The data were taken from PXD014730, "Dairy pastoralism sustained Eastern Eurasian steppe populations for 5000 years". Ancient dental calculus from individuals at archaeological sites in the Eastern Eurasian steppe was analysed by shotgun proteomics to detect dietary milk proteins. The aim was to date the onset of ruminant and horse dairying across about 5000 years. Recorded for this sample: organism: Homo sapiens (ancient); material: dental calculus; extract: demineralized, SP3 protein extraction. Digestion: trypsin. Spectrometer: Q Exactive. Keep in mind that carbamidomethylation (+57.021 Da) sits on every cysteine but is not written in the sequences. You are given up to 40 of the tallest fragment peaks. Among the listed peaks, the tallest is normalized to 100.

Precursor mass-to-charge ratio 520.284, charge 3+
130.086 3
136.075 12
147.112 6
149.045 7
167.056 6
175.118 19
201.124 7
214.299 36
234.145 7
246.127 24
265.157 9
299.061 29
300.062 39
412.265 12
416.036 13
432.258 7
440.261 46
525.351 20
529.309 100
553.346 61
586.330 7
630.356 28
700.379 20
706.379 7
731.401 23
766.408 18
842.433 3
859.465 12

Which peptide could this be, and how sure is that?
1. RSPVIM(ox)QTTPGTVR (confidence 99%)

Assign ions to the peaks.
175.118,y1
432.258,y4
529.309,y5
265.157,y5++
630.356,y6
731.401,y7
859.465,y8
440.261,b4
553.346,b5
700.379,b6
842.433,y8-NH3
412.265,a4
525.351,a5
201.124,internal TV

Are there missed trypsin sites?
1 skipped, after R1.